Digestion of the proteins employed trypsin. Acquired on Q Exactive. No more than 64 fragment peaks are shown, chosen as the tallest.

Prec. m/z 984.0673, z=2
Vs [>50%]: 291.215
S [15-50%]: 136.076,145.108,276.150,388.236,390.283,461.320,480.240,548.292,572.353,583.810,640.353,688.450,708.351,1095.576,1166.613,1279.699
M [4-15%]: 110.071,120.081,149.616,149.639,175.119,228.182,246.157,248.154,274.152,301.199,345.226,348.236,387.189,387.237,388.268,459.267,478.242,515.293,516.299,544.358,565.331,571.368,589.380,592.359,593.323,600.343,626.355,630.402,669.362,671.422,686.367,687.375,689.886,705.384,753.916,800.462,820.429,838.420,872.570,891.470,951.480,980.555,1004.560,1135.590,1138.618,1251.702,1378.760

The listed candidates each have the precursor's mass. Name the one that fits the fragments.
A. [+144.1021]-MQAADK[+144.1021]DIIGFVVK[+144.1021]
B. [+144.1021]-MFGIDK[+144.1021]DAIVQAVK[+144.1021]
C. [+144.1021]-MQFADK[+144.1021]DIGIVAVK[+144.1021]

Candidate B, [+144.1021]-MFGIDK[+144.1021]DAIVQAVK[+144.1021]. How many b and y ions match? 3 for A, 21 for B and 5 for C.

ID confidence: very strong
Peak annotations:
| m/z | ion |
|---|---|
| 120.081 | Imm-F |
| 145.108 | cleaved tag |
| 248.154 | a(1) |
| 276.150 | b(1) |
| 291.215 | y(1) |
| 390.283 | y(2) |
| 459.267 | int K[+144.1021]DA |
| 461.320 | y(3) |
| 480.240 | b(3) |
| 548.292 | b(7)^2+ |
| 565.331 | a(4) |
| 571.368 | y(4)-H2O |
| 572.353 | y(4)-NH3 |
| 583.810 | b(8)^2+ |
| 589.380 | y(4) |
| 593.323 | b(4) |
| 630.402 | y(9)^2+ |
| 640.353 | b(9)^2+ |
| 671.422 | y(5)-NH3 |
| 688.450 | y(5) |
| 689.886 | b(10)^2+ |
| 708.351 | b(5) |
| 753.916 | b(11)^2+ |
| 872.570 | y(7) |
| 980.555 | b(6) |
| 1095.576 | b(7) |
| 1138.618 | a(8) |
| 1166.613 | b(8) |
| 1251.702 | a(9) |
| 1279.699 | b(9) |
| 1378.760 | b(10) |